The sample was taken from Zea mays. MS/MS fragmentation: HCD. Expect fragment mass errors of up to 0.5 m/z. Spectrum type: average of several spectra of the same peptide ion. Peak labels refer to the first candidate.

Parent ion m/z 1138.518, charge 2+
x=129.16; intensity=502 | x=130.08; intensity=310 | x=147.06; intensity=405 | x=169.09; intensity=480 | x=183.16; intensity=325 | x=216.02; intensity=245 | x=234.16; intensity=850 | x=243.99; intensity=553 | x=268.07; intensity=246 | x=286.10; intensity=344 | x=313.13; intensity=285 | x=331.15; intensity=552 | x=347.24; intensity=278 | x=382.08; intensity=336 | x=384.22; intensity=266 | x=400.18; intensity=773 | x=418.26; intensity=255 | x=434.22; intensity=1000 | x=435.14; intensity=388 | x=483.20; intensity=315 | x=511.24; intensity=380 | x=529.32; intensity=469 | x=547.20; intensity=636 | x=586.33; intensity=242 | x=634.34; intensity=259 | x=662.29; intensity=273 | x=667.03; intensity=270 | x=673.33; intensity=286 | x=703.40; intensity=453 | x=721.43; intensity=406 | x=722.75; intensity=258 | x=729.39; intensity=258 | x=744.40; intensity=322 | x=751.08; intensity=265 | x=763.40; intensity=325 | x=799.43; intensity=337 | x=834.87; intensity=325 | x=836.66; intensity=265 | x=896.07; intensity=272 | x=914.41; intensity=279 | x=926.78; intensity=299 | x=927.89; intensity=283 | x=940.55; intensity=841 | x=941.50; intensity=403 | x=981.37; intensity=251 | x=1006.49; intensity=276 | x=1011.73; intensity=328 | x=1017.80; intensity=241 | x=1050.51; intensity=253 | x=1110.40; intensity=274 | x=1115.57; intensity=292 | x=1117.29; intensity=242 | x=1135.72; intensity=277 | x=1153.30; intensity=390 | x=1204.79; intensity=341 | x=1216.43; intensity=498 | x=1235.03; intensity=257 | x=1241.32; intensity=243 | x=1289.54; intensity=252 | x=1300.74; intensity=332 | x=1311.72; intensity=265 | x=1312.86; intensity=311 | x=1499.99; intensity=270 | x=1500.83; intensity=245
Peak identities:
ion	m/z
y1	147.06
y2	234.16
y3	347.24
y4	434.22
y5	547.20
y6	634.34
y7	721.43
y10	1115.57
y12	1300.74
y14++	751.08
y15++	799.43
y1-H2O	129.16
y2-H2O	216.02
y13-H3PO4	1289.54
y4 M+1	435.14
Best match: SGGSSESSPLSGQNS[Phospho]LSSLSISK - leaning or SGGSSESSPLSGQNSLS[Phospho]SLSISK - doubtful
The fragments leave the site open.